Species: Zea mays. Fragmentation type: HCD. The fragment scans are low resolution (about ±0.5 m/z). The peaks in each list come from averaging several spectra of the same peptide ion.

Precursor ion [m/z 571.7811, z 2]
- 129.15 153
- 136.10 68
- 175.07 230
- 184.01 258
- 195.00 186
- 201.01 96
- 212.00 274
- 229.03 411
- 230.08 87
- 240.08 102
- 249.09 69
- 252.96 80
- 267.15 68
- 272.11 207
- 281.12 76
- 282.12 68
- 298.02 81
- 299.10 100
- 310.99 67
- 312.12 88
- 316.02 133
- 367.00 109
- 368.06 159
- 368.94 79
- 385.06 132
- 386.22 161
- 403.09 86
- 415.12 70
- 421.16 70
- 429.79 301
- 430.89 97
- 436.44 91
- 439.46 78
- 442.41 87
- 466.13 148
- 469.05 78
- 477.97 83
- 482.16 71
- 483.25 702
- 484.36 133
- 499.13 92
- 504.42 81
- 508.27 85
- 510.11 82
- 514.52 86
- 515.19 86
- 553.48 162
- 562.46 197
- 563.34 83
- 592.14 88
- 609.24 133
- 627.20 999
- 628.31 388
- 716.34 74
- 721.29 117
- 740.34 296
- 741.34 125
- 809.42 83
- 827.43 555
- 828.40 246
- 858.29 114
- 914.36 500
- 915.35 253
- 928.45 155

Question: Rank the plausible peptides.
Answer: NNSSIGSPGPGR
Posterior probability: 99%

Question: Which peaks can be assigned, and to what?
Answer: y1 = 175.07, a2 = 201.01, b2-NH3 = 212.00, b2 = 229.03, b3-H2O = 298.02, b3-NH3 = 299.10, y3-NH3 = 312.12, b3 = 316.02, y4-H2O = 368.06, b4-H2O = 385.06, y4 = 386.22, b4 = 403.09, y5 = 483.25, y5 13C = 484.36, b5-NH3 = 499.13, y7-H2O = 609.24, y7 = 627.20, y7 13C = 628.31, y8 = 740.34, y8 13C = 741.34, y9-H2O = 809.42, y9 = 827.43, y9 13C = 828.40, y10 = 914.36, y10 13C = 915.35